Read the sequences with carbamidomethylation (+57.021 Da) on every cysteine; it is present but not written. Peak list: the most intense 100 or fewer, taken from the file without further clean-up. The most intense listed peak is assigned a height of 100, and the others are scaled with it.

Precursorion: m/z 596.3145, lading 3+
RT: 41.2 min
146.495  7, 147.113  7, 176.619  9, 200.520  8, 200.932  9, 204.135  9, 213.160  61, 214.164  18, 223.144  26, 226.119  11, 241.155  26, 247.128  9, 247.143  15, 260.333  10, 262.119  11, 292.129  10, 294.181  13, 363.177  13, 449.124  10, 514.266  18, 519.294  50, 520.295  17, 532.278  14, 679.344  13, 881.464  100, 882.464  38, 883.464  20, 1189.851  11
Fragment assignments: 147.113 (y1), 213.160 (a2), 214.164 (a2 13C), 223.144 (b2-H2O), 226.119 (PQ internal), 241.155 (b2), 262.119 (FN internal), 292.129 (FSG internal), 294.181 (y2), 363.177 (PQH internal), 514.266 (b5-H2O), 519.294 (y4), 520.295 (y4 13C), 532.278 (b5), 679.344 (b6), 881.464 (y7), 882.464 (y7 13C), 883.464 (y7 13C2)
Peptide call: [Delta:H(2)C(2)]-ITFSGFNLPQHPQFK
P(correct): 0.90
Mods: an acetaldehyde adduct on the N-terminus
Precursor error: +0.8 ppm
Share of listed intensity explained: 83%
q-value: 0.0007
Protein: VWFA domain-containing protein (Fjoh_2058, A5FI82)
Protein's organism: Flavobacterium johnsoniae
Observed mass: 1785.922 Da
Order taken from the database: I1-T2, F3-G5, N7-L8, P9-H11, P12-Q13

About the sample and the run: Origin (species): Flavobacterium johnsoniae UW101. The sample: strain: UW101; extract: SDS-PAGE gel bands, trypsin digest. Proteolysis: trypsin. Instrument: Orbitrap Fusion Lumos.